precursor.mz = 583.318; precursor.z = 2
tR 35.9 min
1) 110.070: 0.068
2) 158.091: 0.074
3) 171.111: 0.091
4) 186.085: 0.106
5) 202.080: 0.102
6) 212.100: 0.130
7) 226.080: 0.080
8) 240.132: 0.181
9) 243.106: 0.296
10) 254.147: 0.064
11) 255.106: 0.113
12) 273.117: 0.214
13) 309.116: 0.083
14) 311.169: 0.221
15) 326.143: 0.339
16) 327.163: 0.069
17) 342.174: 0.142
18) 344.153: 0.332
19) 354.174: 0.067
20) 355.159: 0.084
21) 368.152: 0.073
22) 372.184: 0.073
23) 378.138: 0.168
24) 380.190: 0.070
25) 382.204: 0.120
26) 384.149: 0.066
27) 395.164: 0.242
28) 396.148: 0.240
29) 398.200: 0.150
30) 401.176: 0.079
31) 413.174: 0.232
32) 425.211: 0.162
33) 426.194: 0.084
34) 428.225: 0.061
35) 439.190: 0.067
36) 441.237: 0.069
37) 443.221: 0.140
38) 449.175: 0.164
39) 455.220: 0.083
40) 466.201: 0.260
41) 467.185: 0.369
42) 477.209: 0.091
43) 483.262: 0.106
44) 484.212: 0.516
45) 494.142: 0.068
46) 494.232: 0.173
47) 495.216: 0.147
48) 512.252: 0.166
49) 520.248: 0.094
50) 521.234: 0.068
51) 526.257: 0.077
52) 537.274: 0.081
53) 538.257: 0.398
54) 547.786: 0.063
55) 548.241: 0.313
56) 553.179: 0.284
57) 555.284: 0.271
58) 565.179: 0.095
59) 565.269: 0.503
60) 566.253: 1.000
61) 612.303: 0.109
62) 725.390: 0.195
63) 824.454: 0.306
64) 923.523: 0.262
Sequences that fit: {"NQVVLEGGPPR": "highly likely, 85%", "something unlisted": "less likely, 15%"}
Calculated mass: 1164.6251 Da
Cleavages seen: 5 of 10
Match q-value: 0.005
Observed mass: 1164.621 Da
Specificity: one end was not made by the enzyme
Annotated peaks: 483.262: y5+; 612.303: y6+; 725.390: y7+; 824.454: y8+; 923.523: y9+; 243.106: b2+; 342.174: b3+; 441.237: b4+; 158.091: y1-NH3+; 226.080: b2-NH3+

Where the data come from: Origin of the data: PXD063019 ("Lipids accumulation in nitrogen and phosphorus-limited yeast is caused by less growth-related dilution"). Species listed for the study: Yarrowia lipolytica and Rhodotorula toruloides. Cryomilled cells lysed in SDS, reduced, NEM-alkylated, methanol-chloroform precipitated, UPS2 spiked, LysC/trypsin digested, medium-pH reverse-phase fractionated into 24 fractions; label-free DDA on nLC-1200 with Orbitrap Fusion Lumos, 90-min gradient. The sample: strain: IFO0880; material: cells; method: label-free data-dependent acquisition, Orbitrap Fusion Lumos. Digestion: trypsin. Fragmented using HCD.